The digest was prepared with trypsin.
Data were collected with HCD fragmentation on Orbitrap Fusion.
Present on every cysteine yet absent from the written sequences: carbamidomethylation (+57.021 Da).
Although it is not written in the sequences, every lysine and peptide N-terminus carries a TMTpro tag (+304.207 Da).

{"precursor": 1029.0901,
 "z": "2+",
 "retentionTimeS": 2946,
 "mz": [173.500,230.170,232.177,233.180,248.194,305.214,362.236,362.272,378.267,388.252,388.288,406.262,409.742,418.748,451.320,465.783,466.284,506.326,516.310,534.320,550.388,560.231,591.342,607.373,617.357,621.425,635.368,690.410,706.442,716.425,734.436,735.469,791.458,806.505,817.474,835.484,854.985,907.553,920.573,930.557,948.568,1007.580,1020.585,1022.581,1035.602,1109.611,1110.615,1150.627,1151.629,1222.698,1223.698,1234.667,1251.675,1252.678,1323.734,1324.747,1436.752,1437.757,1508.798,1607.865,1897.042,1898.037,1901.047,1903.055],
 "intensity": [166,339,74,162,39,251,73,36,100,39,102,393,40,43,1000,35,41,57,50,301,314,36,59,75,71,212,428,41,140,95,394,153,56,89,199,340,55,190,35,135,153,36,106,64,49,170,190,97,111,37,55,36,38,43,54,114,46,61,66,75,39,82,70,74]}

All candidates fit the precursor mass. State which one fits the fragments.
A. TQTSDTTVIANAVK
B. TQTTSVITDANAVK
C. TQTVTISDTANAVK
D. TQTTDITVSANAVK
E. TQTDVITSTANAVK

C

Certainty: 99%
Peak identities: 305.214 = intact tag; 378.267 = a1; 406.262 = b1; 451.320 = y1; 506.326 = a2; 516.310 = b2-18; 534.320 = b2; 550.388 = y2; 607.373 = a3; 617.357 = b3-18; 621.425 = y3; 635.368 = b3; 706.442 = a4; 716.425 = b4-18; 734.436 = b4; 735.469 = y4; 806.505 = y5; 817.474 = b5-18; 835.484 = b5; 907.553 = y6; 920.573 = a6; 930.557 = b6-18; 948.568 = b6; 1020.585 = prec-17(2+); 1022.581 = y7; 1035.602 = b7; 1109.611 = y8; 1110.615 = y8 13C; 1150.627 = b8; 1151.629 = b8 13C; 1222.698 = y9; 1223.698 = y9 13C; 1251.675 = b9; 1252.678 = b9 13C; 1323.734 = y10; 1436.752 = b11; 1437.757 = b11 13C